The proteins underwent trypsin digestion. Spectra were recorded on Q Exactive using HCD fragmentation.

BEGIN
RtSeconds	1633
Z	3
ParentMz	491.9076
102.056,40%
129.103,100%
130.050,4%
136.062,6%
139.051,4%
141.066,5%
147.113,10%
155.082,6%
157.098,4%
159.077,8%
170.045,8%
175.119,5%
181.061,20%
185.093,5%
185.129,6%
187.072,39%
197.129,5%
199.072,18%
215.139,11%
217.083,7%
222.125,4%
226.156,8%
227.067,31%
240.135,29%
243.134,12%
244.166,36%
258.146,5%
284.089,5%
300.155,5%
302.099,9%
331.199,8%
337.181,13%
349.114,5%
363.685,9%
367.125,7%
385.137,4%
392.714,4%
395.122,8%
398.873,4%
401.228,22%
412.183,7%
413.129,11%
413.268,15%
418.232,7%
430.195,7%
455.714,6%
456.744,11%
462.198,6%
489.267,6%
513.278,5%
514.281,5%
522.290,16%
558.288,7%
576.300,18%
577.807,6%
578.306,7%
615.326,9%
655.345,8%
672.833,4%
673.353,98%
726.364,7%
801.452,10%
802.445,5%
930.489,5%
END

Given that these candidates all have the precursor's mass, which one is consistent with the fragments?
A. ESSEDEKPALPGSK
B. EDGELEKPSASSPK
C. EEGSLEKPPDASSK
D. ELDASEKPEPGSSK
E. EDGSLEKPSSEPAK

B, i.e. EDGELEKPSASSPK. Ion matches (b and y): 3 for A, 15 for B, 2 for C, 3 for D and 4 for E.

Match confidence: 0.99
Identified fragments: y1 +K 147.113; y2 +P 244.166; y3 +S 331.199; y4 +S 418.232; y5 +A 489.267; y6 +S 576.300; y7 +P 673.353; y7++ 337.181; y8 +K 801.452; y8++ 401.228; y9 +E 930.489; y10++ +L 522.290; y12++ +GE 615.326; y13++ +D 672.833; b3 +EDG 302.099; y1-H2O 129.103; y2-H2O 226.156; y3-H2O++ 157.098; y6-H2O 558.288; y7-H2O 655.345; y8-NH3++ 392.714; y9-H2O++ 456.744; y11-H2O++ 577.807; y11-NH3++ 578.306; b2-H2O 227.067; b3-H2O 284.089; b4-H2O 413.129; a1 102.056; a2 217.083; internal SA-H2O 141.066; internal SA 159.077; internal PS 185.093; internal GE 187.072; internal EL-CO 215.139; internal EK-H2O 240.135; internal EL 243.134; internal EK 258.146; internal GEL 300.155; internal PSASS 430.195